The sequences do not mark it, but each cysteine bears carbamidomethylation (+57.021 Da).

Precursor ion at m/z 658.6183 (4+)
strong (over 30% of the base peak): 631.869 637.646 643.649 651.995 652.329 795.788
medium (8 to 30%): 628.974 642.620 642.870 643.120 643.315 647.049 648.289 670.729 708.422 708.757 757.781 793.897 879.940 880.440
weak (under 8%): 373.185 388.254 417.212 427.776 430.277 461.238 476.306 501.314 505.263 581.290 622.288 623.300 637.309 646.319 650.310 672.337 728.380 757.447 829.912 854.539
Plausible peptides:
- M(ox)VDFLAGGLSAAVSKTAAAPIERVKL, weak, 60%
- other, weak, 40%
Observed mass: 2630.444 Da
Assigned peaks: 427.776 = y7++, 622.288 = b5+, 642.620 = precursor-CH4SO++++, 642.870 = precursor-CH4SO++++ 13C, 643.120 = precursor-CH4SO++++ 13C2, 647.049 = y20+++, 670.729 = y21+++, 708.422 = y22+++, 708.757 = y22+++ 13C, 757.447 = y23+++, 757.781 = y23+++ 13C, 795.788 = y24+++, 854.539 = y7+

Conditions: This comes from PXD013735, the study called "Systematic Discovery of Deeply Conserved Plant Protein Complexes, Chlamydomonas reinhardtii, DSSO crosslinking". organism=Chlamydomonas reinhardtii. Recorded for this sample: run type: fraction series; strain: UTEX 90; material: whole-cell native extract; treatment: DSSO crosslinking (0.5 mM, 1 hour); extract: size exclusion chromatography fraction of native extract; fraction: SEC fraction 15. The protein sample was treated with chymotrypsin for digestion. Instrument: Orbitrap Fusion Lumos; fragmentation: CID.